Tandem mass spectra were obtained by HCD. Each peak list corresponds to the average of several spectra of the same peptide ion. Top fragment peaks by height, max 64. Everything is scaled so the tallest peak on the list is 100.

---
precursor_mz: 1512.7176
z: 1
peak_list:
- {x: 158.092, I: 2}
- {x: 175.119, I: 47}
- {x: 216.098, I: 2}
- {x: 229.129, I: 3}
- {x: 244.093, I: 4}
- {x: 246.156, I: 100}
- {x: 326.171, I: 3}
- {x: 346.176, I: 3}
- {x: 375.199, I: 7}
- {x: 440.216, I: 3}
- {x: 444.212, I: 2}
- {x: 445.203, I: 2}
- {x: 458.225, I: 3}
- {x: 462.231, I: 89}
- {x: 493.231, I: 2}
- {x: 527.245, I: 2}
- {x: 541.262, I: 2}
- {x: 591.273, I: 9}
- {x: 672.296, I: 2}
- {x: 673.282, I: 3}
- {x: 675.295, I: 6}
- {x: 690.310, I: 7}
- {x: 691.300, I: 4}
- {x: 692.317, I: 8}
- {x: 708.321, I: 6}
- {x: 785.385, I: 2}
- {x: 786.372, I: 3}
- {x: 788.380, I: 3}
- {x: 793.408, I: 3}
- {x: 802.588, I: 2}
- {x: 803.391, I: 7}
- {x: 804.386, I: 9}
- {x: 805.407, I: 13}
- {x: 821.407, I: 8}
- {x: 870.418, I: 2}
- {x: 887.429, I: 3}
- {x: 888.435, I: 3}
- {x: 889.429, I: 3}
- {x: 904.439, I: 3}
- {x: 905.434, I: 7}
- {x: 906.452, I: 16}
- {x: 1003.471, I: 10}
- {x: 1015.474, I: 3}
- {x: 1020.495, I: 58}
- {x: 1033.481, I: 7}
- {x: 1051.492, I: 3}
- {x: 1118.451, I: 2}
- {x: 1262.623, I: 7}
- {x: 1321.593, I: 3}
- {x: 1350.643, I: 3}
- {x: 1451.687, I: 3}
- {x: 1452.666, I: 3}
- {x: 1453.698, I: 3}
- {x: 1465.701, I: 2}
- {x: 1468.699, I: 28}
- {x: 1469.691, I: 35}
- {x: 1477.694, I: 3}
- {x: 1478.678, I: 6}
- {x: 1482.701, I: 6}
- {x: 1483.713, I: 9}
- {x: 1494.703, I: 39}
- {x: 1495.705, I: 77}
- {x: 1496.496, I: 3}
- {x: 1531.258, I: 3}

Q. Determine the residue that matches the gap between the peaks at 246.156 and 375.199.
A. Gap of 129.043 observed, consistent with residue mass 129.043 for glutamate (E).

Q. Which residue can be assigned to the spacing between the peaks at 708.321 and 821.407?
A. Observed 113.086, residue mass 113.084, matched to leucine or isoleucine (L/I).

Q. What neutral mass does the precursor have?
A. Multiplying (m/z − 1.00728) by 1 gives a neutral mass of 1511.710 Da.

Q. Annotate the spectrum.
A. 175.119 -> y1 | 216.098 -> internal NT | 244.093 -> internal EN | 246.156 -> y2 | 375.199 -> y3 | 444.212 -> internal SLEN | 458.225 -> internal LENT | 462.231 -> y4 | 493.231 -> b4 | 591.273 -> y5 | 675.295 -> y6-NH3 | 690.310 -> b6-H2O | 691.300 -> b6-NH3 | 692.317 -> y6 | 708.321 -> b6 | 788.380 -> y7-NH3 | 793.408 -> a7 | 803.391 -> b7-H2O | 805.407 -> y7 | 821.407 -> b7 | 888.435 -> y8-H2O | 889.429 -> y8-NH3 | 904.439 -> b8-H2O | 905.434 -> b8-NH3 | 906.452 -> y8 | 1003.471 -> y9-NH3 | 1020.495 -> y9 | 1033.481 -> b9-H2O | 1051.492 -> b9 | 1262.623 -> y11 | 1494.703 -> precursor-H2O

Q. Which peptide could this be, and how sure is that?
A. YSLENTLTESEAR 99%

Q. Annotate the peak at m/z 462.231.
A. The peak at m/z 462.231 comes from y4, that is, the last 4 residues (SEAR), charge 1+.